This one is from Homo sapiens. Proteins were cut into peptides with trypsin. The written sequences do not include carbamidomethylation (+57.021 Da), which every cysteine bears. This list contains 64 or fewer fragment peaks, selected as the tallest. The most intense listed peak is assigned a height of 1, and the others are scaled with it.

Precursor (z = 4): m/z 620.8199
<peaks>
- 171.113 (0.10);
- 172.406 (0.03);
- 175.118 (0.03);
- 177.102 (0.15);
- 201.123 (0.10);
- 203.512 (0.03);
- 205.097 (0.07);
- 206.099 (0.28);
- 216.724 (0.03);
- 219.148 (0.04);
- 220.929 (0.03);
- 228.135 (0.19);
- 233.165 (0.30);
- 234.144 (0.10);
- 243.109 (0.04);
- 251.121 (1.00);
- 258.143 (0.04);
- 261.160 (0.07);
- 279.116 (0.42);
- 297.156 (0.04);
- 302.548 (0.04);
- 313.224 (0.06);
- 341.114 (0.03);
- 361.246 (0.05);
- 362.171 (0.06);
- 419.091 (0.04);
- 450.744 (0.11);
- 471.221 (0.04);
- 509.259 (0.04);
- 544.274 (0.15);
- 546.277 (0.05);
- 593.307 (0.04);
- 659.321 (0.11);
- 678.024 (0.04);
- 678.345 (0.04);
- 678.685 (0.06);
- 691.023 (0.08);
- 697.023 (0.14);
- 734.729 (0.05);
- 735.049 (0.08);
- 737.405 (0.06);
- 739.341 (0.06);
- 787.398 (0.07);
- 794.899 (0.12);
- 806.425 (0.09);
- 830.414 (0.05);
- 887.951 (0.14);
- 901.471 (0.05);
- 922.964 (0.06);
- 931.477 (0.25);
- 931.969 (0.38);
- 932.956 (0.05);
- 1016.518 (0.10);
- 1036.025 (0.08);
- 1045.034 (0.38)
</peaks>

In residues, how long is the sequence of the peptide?
Length: 21 residues.

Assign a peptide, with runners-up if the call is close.
MFIGGLSWDTTKKDLKDYFSK (99%)

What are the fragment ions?
a2 (251.121), b2 (279.116), y18++ (1045.034), int FI-CO (233.165), y15++ (931.477), int IGG (228.135), y4 (544.274), y18+++ (697.023), y14++ (887.951), y13++ (794.899), y7++ (450.744), y2 (234.144), int IG (171.113), y17++ (1016.518), int LS (201.123), y18-H2O++ (1036.025), y6 (787.398), int FI (261.160), y12++ (737.405), y15-NH3++ (922.964), y19+++ (734.729), int GLS (258.143), y17+++ (678.024)

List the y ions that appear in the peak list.
y2, y4, y6, y7, y12, y13, y14, y15, y17, y18 and y19.

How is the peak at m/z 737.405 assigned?
The ion at m/z 737.405 is y12++, corresponding to the last 12 residues (TTKKDLKDYFSK), charge 2+.